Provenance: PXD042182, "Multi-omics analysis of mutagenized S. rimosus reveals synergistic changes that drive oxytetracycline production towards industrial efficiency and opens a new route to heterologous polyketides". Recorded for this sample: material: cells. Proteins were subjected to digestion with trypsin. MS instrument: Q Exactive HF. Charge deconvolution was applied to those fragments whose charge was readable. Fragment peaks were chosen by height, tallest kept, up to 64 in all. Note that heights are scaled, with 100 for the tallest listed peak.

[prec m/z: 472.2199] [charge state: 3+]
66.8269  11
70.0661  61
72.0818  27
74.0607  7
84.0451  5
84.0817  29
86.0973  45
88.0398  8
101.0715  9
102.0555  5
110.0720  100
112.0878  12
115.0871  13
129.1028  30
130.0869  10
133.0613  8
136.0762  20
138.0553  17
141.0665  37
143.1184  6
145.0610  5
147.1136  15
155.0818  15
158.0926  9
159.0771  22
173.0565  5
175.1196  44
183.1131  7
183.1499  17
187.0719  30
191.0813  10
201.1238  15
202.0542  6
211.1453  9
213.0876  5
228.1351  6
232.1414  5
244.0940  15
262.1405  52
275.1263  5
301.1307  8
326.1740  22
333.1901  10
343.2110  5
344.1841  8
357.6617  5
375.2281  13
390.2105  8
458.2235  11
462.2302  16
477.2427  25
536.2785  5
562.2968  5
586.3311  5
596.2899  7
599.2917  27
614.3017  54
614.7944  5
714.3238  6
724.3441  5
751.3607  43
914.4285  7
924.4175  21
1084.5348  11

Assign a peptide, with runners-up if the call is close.
ADGSGLYHHSGGTR, probability 0.99

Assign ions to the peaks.
110.07 [imm(H)], 614.30 [y6+], 86.10 [imm(L/I)], 175.12 [y1+], 751.36 [y7+], 187.07 [b2+], 477.24 [y5+], 159.08 [a2+], 136.08 [imm(Y)], 244.09 [b3+], 112.09 [imm(R-NH3)], 1084.53 [y10+], 333.19 [y3+], 158.09 [y1-NH3+], 301.13 [int(YH)], 88.04 [imm(D)], 390.21 [y4+], 596.29 [y6-H2O+], 914.43 [y8+], 74.06 [imm(T)], 145.06 [int(GS)], 614.79 [y12++], 275.13 [int(HH)], 173.06 [int(DG)]

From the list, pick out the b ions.
b2 and b3.

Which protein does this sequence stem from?
D-alanyl-D-alanine-carboxypeptidase/endopeptidase AmpH (ampH2, A0ABY3ZBN5), residues 308 to 321.

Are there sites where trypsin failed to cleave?
Count: 0.